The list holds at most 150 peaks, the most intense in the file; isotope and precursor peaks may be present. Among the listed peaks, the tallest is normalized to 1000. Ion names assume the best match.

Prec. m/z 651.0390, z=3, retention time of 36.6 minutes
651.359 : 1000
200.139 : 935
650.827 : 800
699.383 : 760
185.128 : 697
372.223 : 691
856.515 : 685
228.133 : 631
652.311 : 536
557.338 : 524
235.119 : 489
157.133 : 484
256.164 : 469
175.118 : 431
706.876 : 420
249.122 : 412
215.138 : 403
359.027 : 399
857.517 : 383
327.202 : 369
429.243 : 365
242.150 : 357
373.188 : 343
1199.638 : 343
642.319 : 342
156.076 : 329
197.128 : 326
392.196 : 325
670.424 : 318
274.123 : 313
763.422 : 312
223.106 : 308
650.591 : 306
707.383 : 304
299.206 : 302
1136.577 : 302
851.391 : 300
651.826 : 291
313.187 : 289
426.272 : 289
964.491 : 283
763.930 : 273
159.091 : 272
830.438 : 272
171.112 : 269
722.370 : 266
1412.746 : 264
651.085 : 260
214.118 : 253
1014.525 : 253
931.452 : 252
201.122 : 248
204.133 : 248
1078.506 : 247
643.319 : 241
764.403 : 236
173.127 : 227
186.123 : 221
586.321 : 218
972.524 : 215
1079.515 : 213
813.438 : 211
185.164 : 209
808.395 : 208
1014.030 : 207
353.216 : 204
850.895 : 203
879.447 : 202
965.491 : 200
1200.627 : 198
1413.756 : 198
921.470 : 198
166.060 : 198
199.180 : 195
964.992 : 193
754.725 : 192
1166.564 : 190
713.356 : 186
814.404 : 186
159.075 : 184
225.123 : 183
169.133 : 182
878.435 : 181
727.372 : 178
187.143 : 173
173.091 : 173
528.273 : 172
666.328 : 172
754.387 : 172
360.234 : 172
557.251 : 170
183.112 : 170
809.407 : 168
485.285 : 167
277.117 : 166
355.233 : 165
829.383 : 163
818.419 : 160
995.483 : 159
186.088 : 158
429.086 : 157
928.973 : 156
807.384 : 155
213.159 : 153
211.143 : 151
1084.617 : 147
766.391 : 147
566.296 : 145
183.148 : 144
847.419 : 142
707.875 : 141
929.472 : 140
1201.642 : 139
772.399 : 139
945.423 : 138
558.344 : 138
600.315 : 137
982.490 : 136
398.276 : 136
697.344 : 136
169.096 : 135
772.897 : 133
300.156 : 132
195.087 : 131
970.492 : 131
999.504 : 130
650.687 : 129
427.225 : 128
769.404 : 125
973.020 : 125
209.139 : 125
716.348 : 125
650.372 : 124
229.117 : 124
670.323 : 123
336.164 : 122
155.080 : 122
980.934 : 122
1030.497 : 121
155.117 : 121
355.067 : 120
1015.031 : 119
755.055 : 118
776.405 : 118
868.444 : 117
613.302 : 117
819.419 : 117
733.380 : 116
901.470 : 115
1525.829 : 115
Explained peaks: 204.133 y1 +K[Carbamidomethyl], 429.243 y4 +PGA, 557.338 y5 +K, 670.424 y6 +I, 1084.617 y9 +DIW, 1199.638 y10 +D, 600.315 y10^2+, 1412.746 y13 +GGV, 706.876 y13^2+, 1525.829 y14 +L, 763.422 y14^2+, 185.128 b2 +LA, 256.164 b3 +A, 327.202 b4 +A, 426.272 b5 +V, 186.123 y1-18, 157.133 a2, 299.206 a4, 398.276 a5, 214.118 AAA internal, 228.133 LGG internal, 242.150 AAV internal, 313.187 AAAV internal, 355.233 AAVL internal, 159.091 Imm-W, 558.344 y5 13C, 707.383 y13^2+ 13C, 763.930 y14^2+ 13C, 1413.756 y13 13C
Candidate sequences: {"LAAAVLGGVDDIWIKPGAK[Carbamidomethyl]": "about even", "LAAAVLGGVDDIWIK[Carbamidomethyl]PGAK": "less likely"}

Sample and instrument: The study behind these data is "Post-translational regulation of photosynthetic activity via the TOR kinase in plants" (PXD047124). The sample was taken from Nicotiana benthamiana. Sample details: material: leaf; treatment: vehicle (DMSO). enzyme=trypsin. MS instrument: Q Exactive | fragmentation: HCD.